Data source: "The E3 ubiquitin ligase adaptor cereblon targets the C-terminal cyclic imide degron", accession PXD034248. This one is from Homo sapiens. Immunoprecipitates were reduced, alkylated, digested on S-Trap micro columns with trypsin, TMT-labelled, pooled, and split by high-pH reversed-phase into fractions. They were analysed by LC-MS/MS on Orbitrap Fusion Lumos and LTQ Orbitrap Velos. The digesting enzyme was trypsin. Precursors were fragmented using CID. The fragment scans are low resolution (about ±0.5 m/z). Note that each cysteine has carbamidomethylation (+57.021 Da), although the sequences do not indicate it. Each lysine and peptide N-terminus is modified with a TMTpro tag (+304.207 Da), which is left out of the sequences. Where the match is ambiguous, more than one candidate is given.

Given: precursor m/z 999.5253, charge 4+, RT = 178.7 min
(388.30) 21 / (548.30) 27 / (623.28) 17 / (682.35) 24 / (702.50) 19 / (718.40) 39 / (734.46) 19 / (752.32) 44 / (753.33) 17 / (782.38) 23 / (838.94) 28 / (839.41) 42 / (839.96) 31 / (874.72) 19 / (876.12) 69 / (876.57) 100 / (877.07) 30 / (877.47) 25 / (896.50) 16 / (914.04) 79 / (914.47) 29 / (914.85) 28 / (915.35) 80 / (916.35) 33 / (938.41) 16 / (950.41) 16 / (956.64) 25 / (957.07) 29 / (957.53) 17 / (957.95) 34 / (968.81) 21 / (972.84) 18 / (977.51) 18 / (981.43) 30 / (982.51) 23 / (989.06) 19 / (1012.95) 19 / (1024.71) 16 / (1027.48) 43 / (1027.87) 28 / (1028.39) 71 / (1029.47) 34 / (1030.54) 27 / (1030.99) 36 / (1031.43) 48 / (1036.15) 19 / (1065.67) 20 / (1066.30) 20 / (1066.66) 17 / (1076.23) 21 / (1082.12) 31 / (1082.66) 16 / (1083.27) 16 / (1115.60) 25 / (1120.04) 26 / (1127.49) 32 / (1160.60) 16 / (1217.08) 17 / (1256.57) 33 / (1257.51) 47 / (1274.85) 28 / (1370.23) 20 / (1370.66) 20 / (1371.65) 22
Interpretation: LNAVVNDFWAEISESVDKIEVLYEDEGFR
Estimated probability: 0.90
Alternative assignments: none found
Modifications: only the fixed ones | Formula: C169[13C]14H278N38[15N]4O57 | Explained intensity: 29% | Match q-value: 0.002 | Species: Homo sapiens
Ion assignments: 915.35 = y7, 1028.39 = y8, 752.32 = y6, 1027.48 = y23^3, 1030.99 = b16-H2O^2, 1029.47 = y8 iso1, 916.35 = y7 iso1, 1256.57 = y10, 1127.49 = y9, 981.43 = b15-H2O^2, 1370.23 = b19^2, 1065.67 = y24^3, 702.50 = b4, 623.28 = y5, 1217.08 = y18^2, 753.33 = y6 iso1